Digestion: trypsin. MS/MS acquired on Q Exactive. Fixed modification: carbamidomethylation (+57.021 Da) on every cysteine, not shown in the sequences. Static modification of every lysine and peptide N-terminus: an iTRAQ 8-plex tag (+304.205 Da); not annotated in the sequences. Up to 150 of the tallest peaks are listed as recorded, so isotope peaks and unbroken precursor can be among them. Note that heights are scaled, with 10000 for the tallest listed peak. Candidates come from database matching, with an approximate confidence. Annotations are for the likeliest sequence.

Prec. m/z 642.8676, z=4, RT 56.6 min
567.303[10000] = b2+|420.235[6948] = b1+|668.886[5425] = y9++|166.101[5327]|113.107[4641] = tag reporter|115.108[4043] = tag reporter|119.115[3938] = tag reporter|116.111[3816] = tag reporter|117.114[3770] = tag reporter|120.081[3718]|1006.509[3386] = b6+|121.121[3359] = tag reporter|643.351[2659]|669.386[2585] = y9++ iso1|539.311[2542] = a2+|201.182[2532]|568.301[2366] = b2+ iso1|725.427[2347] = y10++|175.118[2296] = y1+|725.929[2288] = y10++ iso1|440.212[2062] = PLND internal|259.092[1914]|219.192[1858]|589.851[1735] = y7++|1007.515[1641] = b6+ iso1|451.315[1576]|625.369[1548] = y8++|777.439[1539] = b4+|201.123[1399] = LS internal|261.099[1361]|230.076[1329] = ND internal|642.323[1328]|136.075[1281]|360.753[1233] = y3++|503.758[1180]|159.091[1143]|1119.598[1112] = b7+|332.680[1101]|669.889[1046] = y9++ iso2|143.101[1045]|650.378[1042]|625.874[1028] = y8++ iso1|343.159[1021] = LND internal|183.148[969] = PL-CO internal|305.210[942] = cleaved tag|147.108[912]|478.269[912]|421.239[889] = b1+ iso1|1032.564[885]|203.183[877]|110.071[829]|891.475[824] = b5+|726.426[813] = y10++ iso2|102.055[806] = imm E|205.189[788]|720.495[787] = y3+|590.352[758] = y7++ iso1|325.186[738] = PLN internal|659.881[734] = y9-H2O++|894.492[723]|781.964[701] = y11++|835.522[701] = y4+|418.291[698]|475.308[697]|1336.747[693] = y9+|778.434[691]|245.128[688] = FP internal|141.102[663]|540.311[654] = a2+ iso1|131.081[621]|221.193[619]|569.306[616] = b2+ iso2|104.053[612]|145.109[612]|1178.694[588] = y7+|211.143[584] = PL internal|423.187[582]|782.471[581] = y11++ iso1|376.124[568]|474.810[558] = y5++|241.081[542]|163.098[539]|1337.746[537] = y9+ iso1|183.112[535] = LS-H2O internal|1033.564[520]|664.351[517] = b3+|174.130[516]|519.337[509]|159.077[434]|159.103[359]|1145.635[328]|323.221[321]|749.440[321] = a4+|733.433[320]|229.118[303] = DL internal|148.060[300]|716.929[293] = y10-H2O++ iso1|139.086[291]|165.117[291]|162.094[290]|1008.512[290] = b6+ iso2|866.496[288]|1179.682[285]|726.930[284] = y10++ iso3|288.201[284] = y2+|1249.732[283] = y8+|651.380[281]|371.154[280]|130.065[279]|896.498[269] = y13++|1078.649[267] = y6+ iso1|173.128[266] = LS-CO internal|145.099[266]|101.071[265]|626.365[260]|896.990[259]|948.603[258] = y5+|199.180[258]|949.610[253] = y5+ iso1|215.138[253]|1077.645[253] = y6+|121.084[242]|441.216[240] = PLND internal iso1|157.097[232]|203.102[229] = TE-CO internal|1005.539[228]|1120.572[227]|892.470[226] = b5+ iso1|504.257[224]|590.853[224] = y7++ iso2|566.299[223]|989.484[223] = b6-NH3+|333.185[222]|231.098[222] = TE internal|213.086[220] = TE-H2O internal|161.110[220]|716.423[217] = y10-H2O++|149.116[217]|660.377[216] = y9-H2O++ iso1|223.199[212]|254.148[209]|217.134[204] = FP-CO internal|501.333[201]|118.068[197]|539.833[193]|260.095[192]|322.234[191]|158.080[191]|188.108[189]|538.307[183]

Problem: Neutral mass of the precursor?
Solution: 2567.441 Da [(m/z − 1.00728) × 4].

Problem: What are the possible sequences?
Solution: DFPLNDLLSATELDKIR, probability 99%

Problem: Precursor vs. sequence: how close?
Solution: We calculate m/z 642.8678, so the error is -0.3 ppm.